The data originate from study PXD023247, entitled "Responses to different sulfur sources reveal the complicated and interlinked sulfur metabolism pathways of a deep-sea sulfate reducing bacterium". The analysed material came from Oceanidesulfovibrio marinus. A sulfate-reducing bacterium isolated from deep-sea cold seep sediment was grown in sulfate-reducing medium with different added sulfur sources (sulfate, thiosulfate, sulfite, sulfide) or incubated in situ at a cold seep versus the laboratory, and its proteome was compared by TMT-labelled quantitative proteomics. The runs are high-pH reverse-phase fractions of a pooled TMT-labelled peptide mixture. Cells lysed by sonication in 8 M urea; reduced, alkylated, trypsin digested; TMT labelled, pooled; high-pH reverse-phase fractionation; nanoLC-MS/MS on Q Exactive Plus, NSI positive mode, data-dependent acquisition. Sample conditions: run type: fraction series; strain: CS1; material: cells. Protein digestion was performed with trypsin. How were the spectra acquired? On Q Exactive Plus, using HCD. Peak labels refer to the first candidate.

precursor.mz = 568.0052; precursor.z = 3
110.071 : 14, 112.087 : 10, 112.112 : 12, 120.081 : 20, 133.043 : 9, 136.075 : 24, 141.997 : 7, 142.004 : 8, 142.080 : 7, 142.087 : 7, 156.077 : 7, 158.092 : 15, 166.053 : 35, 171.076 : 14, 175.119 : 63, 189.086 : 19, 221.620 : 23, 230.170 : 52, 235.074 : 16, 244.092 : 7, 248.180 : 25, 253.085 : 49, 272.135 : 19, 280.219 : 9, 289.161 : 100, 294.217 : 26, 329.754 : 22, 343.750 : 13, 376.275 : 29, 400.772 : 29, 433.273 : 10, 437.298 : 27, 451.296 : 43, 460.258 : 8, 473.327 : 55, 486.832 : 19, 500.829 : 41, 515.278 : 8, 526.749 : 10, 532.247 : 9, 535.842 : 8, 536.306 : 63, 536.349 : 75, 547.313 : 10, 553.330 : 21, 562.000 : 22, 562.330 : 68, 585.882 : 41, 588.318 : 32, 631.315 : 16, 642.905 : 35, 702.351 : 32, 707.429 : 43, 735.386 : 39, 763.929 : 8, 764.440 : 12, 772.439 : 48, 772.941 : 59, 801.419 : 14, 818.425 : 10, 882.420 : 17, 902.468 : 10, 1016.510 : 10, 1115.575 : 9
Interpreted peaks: 175.12 -> y1, 289.16 -> y2, 532.25 -> y4, 631.32 -> y5, 702.35 -> y6, 801.42 -> y7, 902.47 -> y8, 1016.51 -> y9, 1115.58 -> y10, 294.22 -> b1++, 343.75 -> b2++, 400.77 -> b3++, 451.30 -> b4++, 500.83 -> b5++, 536.35 -> b6++, 585.88 -> b7++, 642.91 -> b8++, 707.43 -> b9++, 764.44 -> b10++, 158.09 -> y1-NH3, 272.14 -> y2-NH3, 562.00 -> parent-H2O+++, 562.33 -> parent-NH3+++, 244.09 -> NE internal, 112.09 -> Imm-R-NH3, 230.17 -> whole tag
Sequences that fit:
- (+229.16)-K(+229.16)VNTVAVNENR: confident
Mods: a TMT 6/10/11-plex tag on the N-terminus and a TMT 6/10/11-plex tag on K1
Chemical formula: C67[13C]8H130N20[15N]2O22
Mass error: -0.1 ppm
Explained intensity: 50%
Protein match: Dissimilatory-type sulfite reductase subunit beta (dsrB, A0A6P1ZKV4)
Residues: 247-257
Peptide ends: one end was not made by the enzyme
Order not shown by the fragments: none